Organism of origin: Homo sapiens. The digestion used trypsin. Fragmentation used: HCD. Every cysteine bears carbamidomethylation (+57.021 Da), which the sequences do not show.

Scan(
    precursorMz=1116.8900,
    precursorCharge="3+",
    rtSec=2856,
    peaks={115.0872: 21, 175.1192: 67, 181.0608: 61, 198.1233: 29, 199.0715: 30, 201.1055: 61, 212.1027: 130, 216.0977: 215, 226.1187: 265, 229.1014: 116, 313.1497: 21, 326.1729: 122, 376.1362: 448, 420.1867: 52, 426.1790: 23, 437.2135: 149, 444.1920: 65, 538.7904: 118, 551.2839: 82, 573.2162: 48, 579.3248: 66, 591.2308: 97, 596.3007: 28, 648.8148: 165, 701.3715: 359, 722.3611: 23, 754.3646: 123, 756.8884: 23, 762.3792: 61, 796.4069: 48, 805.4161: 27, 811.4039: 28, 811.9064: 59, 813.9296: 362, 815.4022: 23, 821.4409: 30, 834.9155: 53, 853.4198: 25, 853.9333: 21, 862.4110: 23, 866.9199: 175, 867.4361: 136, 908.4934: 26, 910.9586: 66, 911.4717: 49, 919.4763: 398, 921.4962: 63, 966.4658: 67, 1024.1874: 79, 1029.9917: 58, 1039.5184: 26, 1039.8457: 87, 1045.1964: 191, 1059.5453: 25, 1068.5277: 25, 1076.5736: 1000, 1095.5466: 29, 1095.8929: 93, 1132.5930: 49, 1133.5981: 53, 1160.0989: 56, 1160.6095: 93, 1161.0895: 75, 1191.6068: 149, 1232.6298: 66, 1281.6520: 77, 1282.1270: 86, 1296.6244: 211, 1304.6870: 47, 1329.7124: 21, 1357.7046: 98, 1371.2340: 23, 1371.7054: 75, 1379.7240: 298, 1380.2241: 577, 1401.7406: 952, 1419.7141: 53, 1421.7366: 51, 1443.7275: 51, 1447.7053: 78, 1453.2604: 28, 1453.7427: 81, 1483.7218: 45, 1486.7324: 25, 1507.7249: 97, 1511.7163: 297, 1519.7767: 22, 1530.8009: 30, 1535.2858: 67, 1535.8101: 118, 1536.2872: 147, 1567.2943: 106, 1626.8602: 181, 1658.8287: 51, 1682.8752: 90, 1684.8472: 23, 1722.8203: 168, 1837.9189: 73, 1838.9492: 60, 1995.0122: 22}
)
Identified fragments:
175.1192 y1+
579.3248 y4+
821.4409 y6+
908.4934 y7+
1076.5736 y9+
538.7904 y9++
1191.6068 y10+
596.3007 y10++
1304.6870 y11+
1401.7406 y12+
701.3715 y12++
1626.8602 y14+
813.9296 y14++
1837.9189 y16+
919.4763 y16++
1160.0989 y21++
1281.6520 y23++
1379.7240 y25++
1453.2604 y26++
1567.2943 y28++
1045.1964 y28+++
216.0977 b2+
313.1497 b3+
444.1920 b4+
591.2308 b5+
1511.7163 b14+
1722.8203 b16+
1059.5453 y9-NH3+
756.8884 y13-NH3++
805.4161 y14-NH3++
910.9586 y16-NH3++
1535.2858 y28-CH4SO++
199.0715 b2-NH3+
426.1790 b4-H2O+
573.2162 b5-H2O+
1483.7218 a14+
198.1233 int. QP-CO
201.1055 int. PM-CO
212.1027 int. PN
226.1187 int. QP
229.1014 int. PM
326.1729 int. PID
376.1362 int. PMM(ox)
437.2135 int. PNPQ
551.2839 int. PQPID
1160.6095 y21++ isotope
1380.2241 y25++ isotope
Candidate: SQPMM(ox)PVSRPMGPVPNPQPIDPASLEEFKR (prob. 98%)
Modified residues: oxidation on M5
Calculated monoisotopic mass: 3347.6465 Da
Backbone bonds with an ion: 16 of 29
Protein's organism: Homo sapiens
Precursor neutral mass: 3347.648 Da